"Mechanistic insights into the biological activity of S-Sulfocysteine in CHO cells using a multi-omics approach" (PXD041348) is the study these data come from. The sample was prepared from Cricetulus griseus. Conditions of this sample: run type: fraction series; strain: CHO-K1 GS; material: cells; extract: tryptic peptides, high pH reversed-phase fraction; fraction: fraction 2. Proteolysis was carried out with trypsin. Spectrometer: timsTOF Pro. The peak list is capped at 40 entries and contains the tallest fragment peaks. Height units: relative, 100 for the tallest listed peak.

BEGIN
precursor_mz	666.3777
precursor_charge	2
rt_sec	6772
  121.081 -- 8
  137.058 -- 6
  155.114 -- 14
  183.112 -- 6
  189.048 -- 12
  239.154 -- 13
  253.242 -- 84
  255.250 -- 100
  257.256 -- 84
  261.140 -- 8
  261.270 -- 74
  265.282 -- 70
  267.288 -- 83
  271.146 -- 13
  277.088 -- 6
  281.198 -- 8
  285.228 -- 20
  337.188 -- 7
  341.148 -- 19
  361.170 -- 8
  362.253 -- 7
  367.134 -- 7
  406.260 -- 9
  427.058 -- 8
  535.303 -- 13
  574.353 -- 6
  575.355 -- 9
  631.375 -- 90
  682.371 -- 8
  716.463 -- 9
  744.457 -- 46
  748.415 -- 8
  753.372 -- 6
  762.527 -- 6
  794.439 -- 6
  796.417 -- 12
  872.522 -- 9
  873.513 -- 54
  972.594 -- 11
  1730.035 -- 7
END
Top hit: [+304.2071]-TPAGLQVLND
Match probability: 99%
Modified residues: a TMTpro tag on the N-terminus
Precursor mass error: -0.7 ppm
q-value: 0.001
Precursor neutral mass: 1330.741 Da
Specificity: one end was not made by the enzyme
Order not fixed by the main ion series: P2-A3, L8-D10
Peaks accounted for: b4 at 631.375 | b5 at 744.457 | b6 at 872.522 | a5 at 716.463 | b1 at 406.260 | y3 at 361.170 | b3 at 574.353